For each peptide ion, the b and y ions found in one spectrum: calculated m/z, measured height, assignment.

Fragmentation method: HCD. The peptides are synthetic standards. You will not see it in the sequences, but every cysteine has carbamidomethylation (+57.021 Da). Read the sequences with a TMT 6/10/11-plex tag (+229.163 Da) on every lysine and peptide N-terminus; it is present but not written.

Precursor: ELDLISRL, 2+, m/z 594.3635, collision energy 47
(132.102,1) y1
(288.203,3) y2
(359.213,22) b1
(375.235,7) y3
(472.297,9) b2
(488.319,31) y4
(528.816,3) b7(2+)
(587.324,100) b3
(601.403,17) y5
(700.408,28) b4
(716.430,8) y6
(813.492,4) b5
(829.514,3) y7

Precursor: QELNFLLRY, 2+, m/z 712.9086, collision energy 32
(338.182,8) y2
(358.229,41) b1
(451.266,8) y3
(487.271,49) b2
(564.350,9) y4
(600.355,22) b3
(622.372,90) b8(2+)
(711.419,11) y5
(714.398,99) b4
(825.462,22) y6
(861.467,100) b5
(938.546,52) y7
(974.551,91) b6
(1067.588,54) y8
(1087.635,38) b7

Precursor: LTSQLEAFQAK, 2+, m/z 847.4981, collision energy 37
(343.254,100) b1
(376.276,92) y1
(444.302,56) b2
(447.313,80) y2
(531.334,39) b3
(575.371,48) y3
(659.393,87) b4
(722.440,43) y4
(772.477,44) b5
(793.477,46) y5
(901.519,71) b6
(922.520,28) y6
(972.556,48) b7
(1035.604,18) y7
(1119.625,22) b8
(1163.662,6) y8
(1247.683,15) b9
(1250.694,11) y9
(1318.720,7) b10
(1351.742,16) y10

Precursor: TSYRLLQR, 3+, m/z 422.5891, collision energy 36
(175.119,100) y1
(208.634,3) y3(2+)
(265.176,1) y4(2+)
(303.178,42) y2
(331.218,25) b1
(343.227,3) y5(2+)
(369.211,89) b4(2+)
(416.262,79) y3
(418.250,86) b2
(424.759,8) y6(2+)
(425.753,31) b5(2+)
(482.295,39) b6(2+)
(529.346,82) y4
(546.324,42) b7(2+)
(581.313,33) b3
(850.498,2) b5
(963.582,2) b6

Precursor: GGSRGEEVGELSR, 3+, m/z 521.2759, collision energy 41
(175.119,48) y1
(262.151,10) y2
(287.192,2) b1
(294.177,12) b4(2+)
(344.213,6) b2
(375.235,30) y3
(387.209,12) b6(2+)
(431.245,12) b3
(451.730,29) b7(2+)
(501.264,11) b8(2+)
(504.278,6) y4
(529.775,36) b9(2+)
(561.299,61) y5
(594.296,100) b10(2+)
(638.318,4) y12(2+)
(650.838,12) b11(2+)
(660.367,37) y6
(694.354,14) b12(2+)
(789.410,18) y7
(902.453,3) b7
(918.453,6) y8
(975.474,23) y9
(1058.543,1) b9
(1187.585,6) b10

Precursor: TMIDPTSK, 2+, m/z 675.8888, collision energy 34
(331.218,12) b1
(376.276,6) y1
(462.258,16) b2
(463.308,6) y2
(564.355,2) y3
(575.342,12) b3
(661.408,100) y4
(690.369,79) b4
(776.435,12) y5
(888.470,1) b6
(889.519,6) y6
(975.502,2) b7
(1020.560,6) y7

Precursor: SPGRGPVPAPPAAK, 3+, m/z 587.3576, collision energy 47
(308.205,47) y4(2+)
(314.192,24) b4(2+)
(317.202,71) b1
(342.703,9) b5(2+)
(356.731,36) y5(2+)
(376.276,61) y1
(391.230,11) b6(2+)
(440.764,23) b7(2+)
(447.313,73) y2
(471.276,15) b3
(489.290,24) b8(2+)
(518.350,61) y3
(524.809,20) b9(2+)
(573.335,15) b10(2+)
(615.403,100) y4
(621.861,4) b11(2+)
(627.378,8) b4
(657.380,3) b12(2+)
(684.399,2) b5
(712.456,65) y5
(722.435,6) y13(2+)
(781.452,3) b6
(783.493,7) y6
(880.520,15) b7
(977.573,3) b8
(1048.610,6) b9

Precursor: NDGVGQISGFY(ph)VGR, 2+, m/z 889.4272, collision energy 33
(175.119,22) y1
(232.140,22) y2
(331.209,12) y3
(344.213,19) b1
(459.240,100) b2
(516.262,13) b3
(574.238,7) y4
(615.330,29) b4
(672.351,8) b5
(721.307,5) y5
(778.328,18) y6
(800.410,31) b6
(865.360,26) y7
(913.494,29) b7
(978.444,12) y8
(1000.526,15) b8
(1057.548,10) b9
(1163.525,25) y10
(1204.616,8) b10
(1319.614,45) y12
(1434.641,9) y13
(1447.646,8) b11
(1546.714,5) b12

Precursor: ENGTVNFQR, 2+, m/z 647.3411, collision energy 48
(175.119,100) y1
(303.178,10) y2
(359.213,36) b1
(450.246,16) y3
(473.256,26) b2
(530.277,41) b3
(564.289,10) y4
(631.325,86) b4
(730.393,30) b5
(764.405,8) y6
(844.436,31) b6
(935.469,16) y8

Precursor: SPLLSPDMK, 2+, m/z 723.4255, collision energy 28
(317.202,100) b1
(376.276,19) y1
(507.316,87) y2
(527.339,22) b3
(565.328,24) y8(2+)
(622.343,4) y3
(640.423,41) b4
(719.396,62) y4
(727.455,46) b5
(806.428,51) y5
(919.512,14) y6
(939.535,55) b7
(1032.596,5) y7
(1070.575,5) b8
(1129.649,64) y8

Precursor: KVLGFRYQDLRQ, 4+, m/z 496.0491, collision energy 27
(147.076,4) y1
(294.218,5) b1(2+)
(343.752,3) b2(2+)
(387.262,4) b6(3+)
(400.294,3) b3(2+)
(416.262,34) y3
(428.805,4) b4(2+)
(484.303,2) b8(3+)
(502.339,4) b5(2+)
(522.645,100) b9(3+)
(531.289,3) y4
(560.340,3) b10(3+)
(591.804,1) y9(2+)
(612.373,2) b11(3+)
(648.346,2) y10(2+)
(659.347,2) y5
(697.881,2) y11(2+)

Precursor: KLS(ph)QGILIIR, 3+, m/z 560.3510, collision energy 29
(175.119,100) y1
(288.203,9) y2
(294.218,43) b1(2+)
(350.760,57) b2(2+)
(401.287,13) y3
(434.259,18) b3(2+)
(498.288,10) b4(2+)
(514.371,34) y4
(526.799,30) b5(2+)
(583.341,59) b6(2+)
(639.883,65) b7(2+)
(684.477,24) y6
(696.425,64) b8(2+)
(752.967,43) b9(2+)
(812.535,49) y7

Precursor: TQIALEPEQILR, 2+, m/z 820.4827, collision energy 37
(175.119,51) y1
(288.203,8) y2
(331.218,40) b1
(401.287,5) y3
(459.276,66) b2
(529.346,35) y4
(572.361,42) b3
(643.398,62) b4
(658.388,2) y5
(755.441,100) y6
(756.482,59) b5
(884.484,19) y7
(885.524,98) b6
(982.577,2) b7
(997.568,21) y8
(1068.605,46) y9
(1111.620,14) b8
(1181.689,23) y10
(1239.678,11) b9
(1309.747,20) y11
(1352.762,3) b10
(1465.846,8) b11

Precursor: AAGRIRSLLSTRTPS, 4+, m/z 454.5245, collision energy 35
(106.050,6) y1
(203.103,66) y2
(285.522,31) b6(3+)
(293.187,23) b4(2+)
(301.207,16) b1
(304.150,8) y3
(314.533,17) b7(3+)
(349.729,3) b5(2+)
(352.228,8) b8(3+)
(372.244,8) b2
(389.922,8) b9(3+)
(418.933,12) b10(3+)
(429.266,8) b3
(452.616,11) b11(3+)
(504.649,8) b12(3+)
(505.630,5) y14(3+)
(527.838,9) b8(2+)
(559.320,6) y10(2+)
(561.299,36) y5
(615.862,23) y11(2+)
(648.331,100) y6
(678.420,5) b11(2+)
(761.415,16) y7
(874.499,6) y8